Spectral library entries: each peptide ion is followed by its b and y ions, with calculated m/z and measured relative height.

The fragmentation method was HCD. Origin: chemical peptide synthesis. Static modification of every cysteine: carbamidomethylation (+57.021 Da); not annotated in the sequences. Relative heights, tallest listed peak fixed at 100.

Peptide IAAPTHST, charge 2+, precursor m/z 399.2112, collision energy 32
BEGIN PEAKS
185.128;100.0 "b2"
256.166;5.0 "b3"
271.632;25.0 "y5^2+"
344.156;51.0 "y3"
445.204;14.0 "y4"
542.257;72.0 "y5"
613.294;53.0 "y6"
684.331;45.0 "y7"
END PEAKS

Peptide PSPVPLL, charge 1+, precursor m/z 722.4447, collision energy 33
BEGIN PEAKS
185.092;18.0 "b2"
245.186;6.0 "y2"
282.145;22.0 "b3"
342.239;100.0 "y3"
381.213;57.0 "b4"
441.307;3.0 "y4"
478.266;4.0 "b5"
538.360;14.0 "y5"
591.350;5.0 "b6"
625.392;3.0 "y6"
END PEAKS

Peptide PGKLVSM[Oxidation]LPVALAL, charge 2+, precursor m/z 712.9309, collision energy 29
BEGIN PEAKS
132.102;9.0 "y1"
203.139;40.0 "y2"
283.176;12.0 "b3"
316.223;9.0 "y3"
387.260;5.0 "y4"
396.261;8.0 "b4"
421.744;6.0 "b8^2+"
470.270;10.0 "b9^2+"
495.329;25.0 "b5"
519.804;22.0 "b10^2+"
555.323;100.0 "b11^2+"
582.361;4.0 "b6"
583.381;17.0 "y6"
611.865;51.0 "b12^2+"
647.384;27.0 "b13^2+"
696.465;4.0 "y7"
729.396;10.0 "b7"
842.480;30.0 "b8"
930.533;2.0 "y9"
939.533;2.0 "b9"
1038.602;17.0 "b10"
1109.639;41.0 "b11"
1222.723;18.0 "b12"
1293.760;4.0 "b13"
END PEAKS

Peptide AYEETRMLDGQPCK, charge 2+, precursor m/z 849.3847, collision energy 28
BEGIN PEAKS
147.113;5.0 "y1"
235.108;6.0 "b2"
307.143;10.0 "y2"
404.196;100.0 "y3"
589.276;48.0 "y5"
603.292;8.0 "y10^2+"
667.813;5.0 "y11^2+"
704.303;8.0 "y6"
732.334;7.0 "y12^2+"
750.342;6.0 "b6"
813.866;3.0 "y13^2+"
817.387;5.0 "y7"
948.428;4.0 "y8"
994.466;11.0 "b8"
1109.493;57.0 "b9"
1166.515;9.0 "b10"
1205.577;3.0 "y10"
1294.573;94.0 "b11"
1551.657;3.0 "b13"
END PEAKS

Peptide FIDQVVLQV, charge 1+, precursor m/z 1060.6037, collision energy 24
BEGIN PEAKS
246.145;2.0 "y2"
261.160;2.0 "b2"
359.229;2.0 "y3"
376.187;4.0 "b3"
458.297;4.0 "y4"
504.245;13.0 "b4"
557.366;3.0 "y5"
603.314;56.0 "b5"
702.382;100.0 "b6"
800.451;2.0 "y7"
815.466;73.0 "b7"
943.525;61.0 "b8"
END PEAKS